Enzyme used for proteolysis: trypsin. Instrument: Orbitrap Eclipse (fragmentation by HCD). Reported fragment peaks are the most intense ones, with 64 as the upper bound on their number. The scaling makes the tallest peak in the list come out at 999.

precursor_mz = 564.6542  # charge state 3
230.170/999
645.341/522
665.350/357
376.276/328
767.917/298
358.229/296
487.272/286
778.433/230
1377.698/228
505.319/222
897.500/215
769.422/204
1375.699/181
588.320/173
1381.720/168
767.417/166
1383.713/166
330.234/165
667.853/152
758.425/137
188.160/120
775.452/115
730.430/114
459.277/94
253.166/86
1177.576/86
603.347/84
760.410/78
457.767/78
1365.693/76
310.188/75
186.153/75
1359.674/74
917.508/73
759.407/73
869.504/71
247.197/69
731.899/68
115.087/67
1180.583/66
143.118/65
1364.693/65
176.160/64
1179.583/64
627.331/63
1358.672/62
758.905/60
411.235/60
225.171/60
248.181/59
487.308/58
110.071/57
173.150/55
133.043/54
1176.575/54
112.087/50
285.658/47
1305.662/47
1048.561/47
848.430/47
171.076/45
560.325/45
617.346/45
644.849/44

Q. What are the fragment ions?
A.
- y1 +K(+229.16), 376.276
- y2 +E, 505.319
- y2^2, 253.166
- y3 +C(+57.02), 665.350
- y4 +L, 778.433
- y8^2, 603.347
- b1 +(+229.16)-Q, 358.229
- b2 +E, 487.272
- b3 +T, 588.320
- b4 +G, 645.341
- b5 +L, 758.425
- b6^2 +R, 457.767
- y2-H2O, 487.308
- y5-NH3, 917.508
- b4-H2O, 627.331
- b6-NH3, 897.500
- a1, 330.234
- a2, 459.277
- a3, 560.325
- a4, 617.346
- a5, 730.430
- immonium R-NH3, 112.087
- immonium C(cam), 133.043
- tag ion, 230.170

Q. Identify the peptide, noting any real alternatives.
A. (+229.16)-QETGLRLC(+57.02)EK(+229.16) [0.99]

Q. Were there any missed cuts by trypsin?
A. The peptide has 1, after R6.

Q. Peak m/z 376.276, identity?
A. m/z 376.276 is due to y1, that is, the last residue (K), charge 1+.

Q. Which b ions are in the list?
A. b1, b2, b3, b4, b5 and b6.